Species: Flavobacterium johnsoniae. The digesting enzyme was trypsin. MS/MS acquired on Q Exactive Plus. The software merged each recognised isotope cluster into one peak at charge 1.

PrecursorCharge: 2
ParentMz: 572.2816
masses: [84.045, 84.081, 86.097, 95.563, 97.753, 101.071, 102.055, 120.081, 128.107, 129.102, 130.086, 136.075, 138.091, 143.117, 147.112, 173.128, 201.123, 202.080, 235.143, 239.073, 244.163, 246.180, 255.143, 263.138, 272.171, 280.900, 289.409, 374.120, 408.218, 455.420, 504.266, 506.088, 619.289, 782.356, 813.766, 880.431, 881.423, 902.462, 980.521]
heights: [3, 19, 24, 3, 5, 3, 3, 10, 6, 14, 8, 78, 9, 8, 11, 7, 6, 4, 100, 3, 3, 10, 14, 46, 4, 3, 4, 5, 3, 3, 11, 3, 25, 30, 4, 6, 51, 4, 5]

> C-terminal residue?
Lysine, K.

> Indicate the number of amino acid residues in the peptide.
Number of residues: 9.

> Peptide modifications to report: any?
Yes, specifically deamidation on N5.

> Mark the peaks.
* 147.112 = y(1)
* 246.180 = y(2)
* 504.266 = y(4)
* 619.289 = y(5)
* 782.356 = y(6)
* 881.423 = y(7)
* 263.138 = b(2)
* 129.102 = y(1)-H2O
* 130.086 = y(1)-NH3
* 235.143 = a(2)
* 374.120 = internal N[Deamidated]EE
* 84.045 = imm. E-H2O
* 84.081 = imm. K-NH3
* 102.055 = imm. E
* 136.075 = imm. Y

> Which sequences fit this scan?
YVVYN[Deamidated]EEVK - 0.99

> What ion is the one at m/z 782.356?
m/z 782.356 represents y(6), namely the last 6 residues (YNEEVK), charge 1+.

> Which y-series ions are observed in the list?
y1, y2, y4, y5, y6 and y7.